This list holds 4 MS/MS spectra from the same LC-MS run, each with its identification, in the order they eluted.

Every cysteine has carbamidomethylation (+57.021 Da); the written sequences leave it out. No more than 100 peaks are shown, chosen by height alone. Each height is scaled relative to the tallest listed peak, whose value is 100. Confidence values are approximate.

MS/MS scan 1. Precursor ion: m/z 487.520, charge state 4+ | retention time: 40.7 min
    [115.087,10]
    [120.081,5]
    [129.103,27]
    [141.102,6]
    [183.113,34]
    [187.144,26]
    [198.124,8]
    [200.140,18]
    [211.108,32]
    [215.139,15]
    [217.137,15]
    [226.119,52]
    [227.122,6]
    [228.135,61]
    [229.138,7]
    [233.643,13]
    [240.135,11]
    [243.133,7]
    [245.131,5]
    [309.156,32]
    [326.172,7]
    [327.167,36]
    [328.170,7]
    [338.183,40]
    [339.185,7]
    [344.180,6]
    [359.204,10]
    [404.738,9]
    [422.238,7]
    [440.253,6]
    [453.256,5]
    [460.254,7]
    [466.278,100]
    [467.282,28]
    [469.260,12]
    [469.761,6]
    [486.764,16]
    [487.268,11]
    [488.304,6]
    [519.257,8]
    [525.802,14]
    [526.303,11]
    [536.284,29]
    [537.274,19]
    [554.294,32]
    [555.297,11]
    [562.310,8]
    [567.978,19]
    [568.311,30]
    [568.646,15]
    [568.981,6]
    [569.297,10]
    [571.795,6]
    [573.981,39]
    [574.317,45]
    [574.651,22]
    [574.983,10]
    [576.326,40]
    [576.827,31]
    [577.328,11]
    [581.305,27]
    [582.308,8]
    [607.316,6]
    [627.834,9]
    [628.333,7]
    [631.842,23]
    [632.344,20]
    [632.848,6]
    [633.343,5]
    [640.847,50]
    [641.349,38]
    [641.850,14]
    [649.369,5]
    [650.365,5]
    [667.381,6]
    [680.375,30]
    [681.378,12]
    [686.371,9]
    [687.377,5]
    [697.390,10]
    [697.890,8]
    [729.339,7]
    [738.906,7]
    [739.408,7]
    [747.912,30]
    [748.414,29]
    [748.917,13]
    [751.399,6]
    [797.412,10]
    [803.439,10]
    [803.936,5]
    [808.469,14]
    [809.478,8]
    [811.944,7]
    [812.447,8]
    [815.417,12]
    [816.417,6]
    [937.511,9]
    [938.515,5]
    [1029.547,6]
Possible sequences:
- INPQTLETLEKVDYRK, 0.99
Formula: C86H143N23O28; Source protein: Beta,beta-carotene 15,15'-dioxygenase (BCO1, Q9HAY6); Order not shown by the fragments: I1-N2, Y14-K16
Assignments:
- y3+ +YRK, 466.278
- y3++, 233.643
- y4+ +D, 581.305
- y5+ +V, 680.375
- y6+ +K, 808.469
- y6++, 404.738
- y7+ +E, 937.511
- y7++, 469.260
- y8++ +L, 525.802
- y9++ +T, 576.326
- y10++ +E, 640.847
- y11++ +L, 697.390
- y12++ +T, 747.912
- y13++ +Q, 811.944
- y14+++ +P, 573.981
- b2+ +IN, 228.135
- b5+ +PQT, 554.294
- b6+ +L, 667.381
- y1-H2O+, 129.103
- y7-H2O++, 460.254
- y10-H2O++, 631.842
- y12-H2O++, 738.906
- b2-NH3+, 211.108
- b5-H2O+, 536.284
- b6-H2O+, 649.369
- a2+, 200.140
- a5+, 526.303
- internal TL-CO, 187.144
- internal PQ-CO, 198.124
- internal TL, 215.139
- internal PQ, 226.119
- internal LE, 243.133
- internal PQT-H2O, 309.156
- internal TLE-H2O, 326.172
- internal PQT, 327.167
- internal TLE, 344.180
- internal PQTL, 440.253
- internal PQTLE, 569.297
- internal PQ iso1, 227.122
- b2+ iso1, 229.138
- internal PQT iso1, 328.170
- y3+ iso1, 467.282
- y7++ iso1, 469.761
- b5+ iso1, 555.297
- y14+++ iso1, 574.317
- y14+++ iso2, 574.651
- y14+++ iso3, 574.983
- y9++ iso1, 576.827
- y9++ iso2, 577.328
- y4+ iso1, 582.308
- y10-H2O++ iso1, 632.344
- y10-H2O++ iso2, 632.848
- y10++ iso1, 641.349
- y10++ iso2, 641.850
- y5+ iso1, 681.378
- y11++ iso1, 697.890
- y12-H2O++ iso1, 739.408
- y12++ iso1, 748.414
- y12++ iso2, 748.917
- y6+ iso1, 809.478
- y13++ iso1, 812.447
- y7+ iso1, 938.515

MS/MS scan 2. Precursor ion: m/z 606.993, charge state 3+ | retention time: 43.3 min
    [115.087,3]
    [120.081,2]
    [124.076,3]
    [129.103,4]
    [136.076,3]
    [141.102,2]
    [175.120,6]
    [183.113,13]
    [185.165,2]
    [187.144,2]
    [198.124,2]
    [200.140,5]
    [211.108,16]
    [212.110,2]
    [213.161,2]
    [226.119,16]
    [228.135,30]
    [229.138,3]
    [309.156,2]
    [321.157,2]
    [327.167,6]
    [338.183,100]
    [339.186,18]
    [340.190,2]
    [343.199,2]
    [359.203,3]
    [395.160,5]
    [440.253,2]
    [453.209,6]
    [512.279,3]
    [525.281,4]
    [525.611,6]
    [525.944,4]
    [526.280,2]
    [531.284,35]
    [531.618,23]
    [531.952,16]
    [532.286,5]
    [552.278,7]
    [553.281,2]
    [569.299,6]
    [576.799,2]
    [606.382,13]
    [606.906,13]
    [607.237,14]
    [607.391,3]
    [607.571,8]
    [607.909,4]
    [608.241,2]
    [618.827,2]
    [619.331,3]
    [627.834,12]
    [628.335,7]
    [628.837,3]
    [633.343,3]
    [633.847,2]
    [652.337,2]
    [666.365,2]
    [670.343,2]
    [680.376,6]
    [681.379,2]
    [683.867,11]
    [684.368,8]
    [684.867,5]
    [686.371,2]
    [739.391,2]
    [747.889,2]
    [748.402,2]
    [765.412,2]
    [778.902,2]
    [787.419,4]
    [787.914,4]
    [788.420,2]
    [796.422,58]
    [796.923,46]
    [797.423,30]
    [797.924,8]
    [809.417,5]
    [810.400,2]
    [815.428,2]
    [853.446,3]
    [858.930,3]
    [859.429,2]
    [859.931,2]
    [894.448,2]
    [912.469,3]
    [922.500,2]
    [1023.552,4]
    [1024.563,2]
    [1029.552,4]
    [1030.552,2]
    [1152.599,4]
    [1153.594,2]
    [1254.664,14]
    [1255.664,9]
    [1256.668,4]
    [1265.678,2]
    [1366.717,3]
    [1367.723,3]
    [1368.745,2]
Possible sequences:
- INPQTLETLEKVDYR, 0.99
Formula: C80H131N21O27; Source protein: Beta,beta-carotene 15,15'-dioxygenase (BCO1, Q9HAY6); Order not shown by the fragments: none
Assignments:
- y1+ +R, 175.120
- y2+ +Y, 338.183
- y3+ +D, 453.209
- y4+ +V, 552.278
- y5+ +K, 680.376
- y6+ +E, 809.417
- y7+ +L, 922.500
- y8+ +T, 1023.552
- y8++, 512.279
- y9+ +E, 1152.599
- y9++, 576.799
- y10+ +L, 1265.678
- y10++, 633.343
- y11+ +T, 1366.717
- y11++, 683.867
- y12++ +Q, 747.889
- y13+++ +P, 531.284
- y14++ +N, 853.446
- y14+++, 569.299
- b2+ +IN, 228.135
- b7+, 796.422
- y2-NH3+, 321.157
- y12-NH3++, 739.391
- y13-H2O++, 787.419
- b2-NH3+, 211.108
- a2+, 200.140
- internal PQ-CO, 198.124
- internal PQ, 226.119
- internal PQT-H2O, 309.156
- internal PQT, 327.167
- internal QTL, 343.199
- internal PQTL, 440.253
- internal PQTLET, 670.343
- imm. Y, 136.076
- b2-NH3+ iso1, 212.110
- b2+ iso1, 229.138
- y2+ iso1, 339.186
- y2+ iso2, 340.190
- y13+++ iso1, 531.618
- y13+++ iso2, 531.952
- y13+++ iso3, 532.286
- y4+ iso1, 553.281
- y10++ iso1, 633.847
- y5+ iso1, 681.379
- y11++ iso1, 684.368
- y11++ iso2, 684.867
- y13-H2O++ iso1, 787.914
- y13-H2O++ iso2, 788.420
- b7+ iso1, 797.423
- y8+ iso1, 1024.563
- y9+ iso1, 1153.594
- y11+ iso1, 1367.723

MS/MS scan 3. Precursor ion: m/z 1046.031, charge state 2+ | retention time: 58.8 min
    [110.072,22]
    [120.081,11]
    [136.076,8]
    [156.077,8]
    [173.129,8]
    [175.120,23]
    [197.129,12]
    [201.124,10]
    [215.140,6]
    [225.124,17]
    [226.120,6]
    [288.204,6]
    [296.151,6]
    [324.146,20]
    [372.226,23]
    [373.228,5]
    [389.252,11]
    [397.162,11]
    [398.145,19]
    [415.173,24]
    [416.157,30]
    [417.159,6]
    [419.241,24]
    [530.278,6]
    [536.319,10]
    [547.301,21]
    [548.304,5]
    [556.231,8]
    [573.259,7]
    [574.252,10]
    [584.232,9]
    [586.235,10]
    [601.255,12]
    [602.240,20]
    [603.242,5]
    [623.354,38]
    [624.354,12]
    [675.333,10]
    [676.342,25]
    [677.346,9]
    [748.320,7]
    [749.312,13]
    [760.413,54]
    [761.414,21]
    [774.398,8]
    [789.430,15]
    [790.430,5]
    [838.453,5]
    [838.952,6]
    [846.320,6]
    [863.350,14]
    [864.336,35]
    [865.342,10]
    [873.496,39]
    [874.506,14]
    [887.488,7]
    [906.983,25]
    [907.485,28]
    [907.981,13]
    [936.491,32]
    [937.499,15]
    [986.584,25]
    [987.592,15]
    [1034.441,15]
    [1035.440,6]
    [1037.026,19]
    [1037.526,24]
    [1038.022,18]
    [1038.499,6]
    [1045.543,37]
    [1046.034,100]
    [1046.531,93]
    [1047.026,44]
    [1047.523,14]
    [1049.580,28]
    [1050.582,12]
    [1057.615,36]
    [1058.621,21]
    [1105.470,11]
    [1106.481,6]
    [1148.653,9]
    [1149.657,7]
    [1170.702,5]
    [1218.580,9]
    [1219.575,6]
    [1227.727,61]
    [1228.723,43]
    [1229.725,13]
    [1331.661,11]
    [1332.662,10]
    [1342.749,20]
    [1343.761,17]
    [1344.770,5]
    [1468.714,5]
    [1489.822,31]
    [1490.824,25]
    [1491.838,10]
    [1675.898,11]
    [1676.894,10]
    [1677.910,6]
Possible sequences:
- YN[Deamidated]HWFDGLALLHSFTIR, 0.99
Formula: C100H139N25O25; Source protein: Beta,beta-carotene 15,15'-dioxygenase (BCO1, Q9HAY6); Order not shown by the fragments: Y1-N2
Assignments:
- y1+ +R, 175.120
- y2+ +I, 288.204
- y3+ +T, 389.252
- y4+ +F, 536.319
- y5+ +S, 623.354
- y6+ +H, 760.413
- y7+ +L, 873.496
- y8+ +L, 986.584
- y9+ +A, 1057.615
- y10+ +L, 1170.702
- y11+ +G, 1227.727
- y12+ +D, 1342.749
- y13+ +F, 1489.822
- y14+ +W, 1675.898
- y14++, 838.453
- y15++ +H, 906.983
- b3+ +YN[Deamidated]H, 416.157
- b4+ +W, 602.240
- b5+ +F, 749.312
- b6+ +D, 864.336
- b8+ +GL, 1034.441
- b9+ +A, 1105.470
- b12+ +LLH, 1468.714
- y3-NH3+, 372.226
- b3-H2O+, 398.145
- b4-H2O+, 584.232
- b6-H2O+, 846.320
- parent-H2O++, 1037.026
- parent++, 1046.034
- internal TI-H2O, 197.129
- internal TI, 215.140
- internal HW-CO, 296.151
- internal HW, 324.146
- imm. H, 110.072
- imm. F, 120.081
- imm. Y, 136.076
- y3-NH3+ iso1, 373.228
- b3+ iso1, 417.159
- b4+ iso1, 603.242
- y5+ iso1, 624.354
- y6+ iso1, 761.414
- y14++ iso1, 838.952
- b6+ iso1, 865.342
- y7+ iso1, 874.506
- y15++ iso1, 907.485
- y15++ iso2, 907.981
- y8+ iso1, 987.592
- b8+ iso1, 1035.440
- parent-H2O++ iso1, 1037.526
- parent-H2O++ iso2, 1038.022
- parent++ iso1, 1046.531
- parent++ iso2, 1047.026
- parent++ iso3, 1047.523
- y9+ iso1, 1058.621
- b9+ iso1, 1106.481
- y11+ iso1, 1228.723
- y11+ iso2, 1229.725
- y12+ iso1, 1343.761
- y12+ iso2, 1344.770
- y13+ iso1, 1490.824
- y13+ iso2, 1491.838
- y14+ iso1, 1676.894
- y14+ iso2, 1677.910

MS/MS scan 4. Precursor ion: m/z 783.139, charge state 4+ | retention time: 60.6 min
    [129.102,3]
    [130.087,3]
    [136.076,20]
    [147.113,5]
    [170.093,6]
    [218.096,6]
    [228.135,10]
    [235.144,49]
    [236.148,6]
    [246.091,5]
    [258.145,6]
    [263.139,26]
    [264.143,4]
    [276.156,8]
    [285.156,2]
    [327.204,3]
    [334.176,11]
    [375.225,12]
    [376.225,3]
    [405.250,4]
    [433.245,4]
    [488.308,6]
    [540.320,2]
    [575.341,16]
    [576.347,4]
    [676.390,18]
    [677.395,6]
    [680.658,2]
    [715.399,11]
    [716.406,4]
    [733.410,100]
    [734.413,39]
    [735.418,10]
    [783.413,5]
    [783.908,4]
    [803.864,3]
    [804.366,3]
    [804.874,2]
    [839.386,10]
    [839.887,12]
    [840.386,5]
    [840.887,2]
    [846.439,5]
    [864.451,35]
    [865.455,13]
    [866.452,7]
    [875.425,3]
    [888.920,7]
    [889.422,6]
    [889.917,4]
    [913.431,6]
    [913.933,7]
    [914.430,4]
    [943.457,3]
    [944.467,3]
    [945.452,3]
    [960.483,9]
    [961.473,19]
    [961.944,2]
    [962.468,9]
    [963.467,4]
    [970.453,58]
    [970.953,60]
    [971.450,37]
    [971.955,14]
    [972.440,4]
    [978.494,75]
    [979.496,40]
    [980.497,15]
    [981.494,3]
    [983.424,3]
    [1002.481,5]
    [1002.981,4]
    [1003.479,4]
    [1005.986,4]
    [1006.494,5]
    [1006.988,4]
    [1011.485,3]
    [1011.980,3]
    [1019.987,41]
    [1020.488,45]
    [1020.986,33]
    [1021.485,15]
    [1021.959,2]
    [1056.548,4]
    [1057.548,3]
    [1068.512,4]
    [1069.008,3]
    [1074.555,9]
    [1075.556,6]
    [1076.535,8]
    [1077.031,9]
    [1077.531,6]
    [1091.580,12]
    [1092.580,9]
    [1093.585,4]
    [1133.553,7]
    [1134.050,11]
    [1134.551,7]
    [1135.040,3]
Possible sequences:
- YVAVNLATSHPHYDEAGNVLNMGTSIVEK, 0.99
Formula: C137H213N37O45S; Source protein: Beta,beta-carotene 15,15'-dioxygenase (BCO1, Q9HAY6); Order not shown by the fragments: Y1-V2, N5-H10, P11-G17
Assignments:
- y1+ +K, 147.113
- y2+ +E, 276.156
- y3+ +V, 375.225
- y4+ +I, 488.308
- y5+ +S, 575.341
- y6+ +T, 676.390
- y7+ +G, 733.410
- y8+ +M, 864.451
- y9+ +N, 978.494
- y10+ +L, 1091.580
- b2+ +YV, 263.139
- b3+ +A, 334.176
- b4+ +V, 433.245
- b10+, 1056.548
- b17++, 913.431
- b18++ +N, 970.453
- b19++ +V, 1019.987
- b20++ +L, 1076.535
- b21++ +N, 1133.553
- y1-H2O+, 129.102
- y1-NH3+, 130.087
- y2-H2O+, 258.145
- y7-H2O+, 715.399
- y8-H2O+, 846.439
- y9-H2O+, 960.483
- y9-NH3+, 961.473
- y10-NH3+, 1074.555
- b18-NH3++, 961.944
- a2+, 235.144
- a4+, 405.250
- internal NM-CO, 218.096
- internal NL, 228.135
- internal NM, 246.091
- internal AVN, 285.156
- internal VNL, 327.204
- imm. Y, 136.076
- a2+ iso1, 236.148
- b2+ iso1, 264.143
- y3+ iso1, 376.225
- y5+ iso1, 576.347
- y6+ iso1, 677.395
- y7-H2O+ iso1, 716.406
- y7+ iso1, 734.413
- y7+ iso2, 735.418
- y8+ iso1, 865.455
- y8+ iso2, 866.452
- b17++ iso1, 913.933
- b17++ iso2, 914.430
- y9-NH3+ iso1, 962.468
- y9-NH3+ iso2, 963.467
- b18++ iso1, 970.953
- b18++ iso2, 971.450
- b18++ iso3, 971.955
- y9+ iso1, 979.496
- y9+ iso2, 980.497
- y9+ iso3, 981.494
- b19++ iso1, 1020.488
- b19++ iso2, 1020.986
- b19++ iso3, 1021.485
- b10+ iso1, 1057.548
- y10-NH3+ iso1, 1075.556
- b20++ iso1, 1077.031
- b20++ iso2, 1077.531
- y10+ iso1, 1092.580
- y10+ iso2, 1093.585
- b21++ iso1, 1134.050
- b21++ iso2, 1134.551

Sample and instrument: Species of origin: Homo sapiens. The digestion used trypsin. Note that fragmentation was by HCD.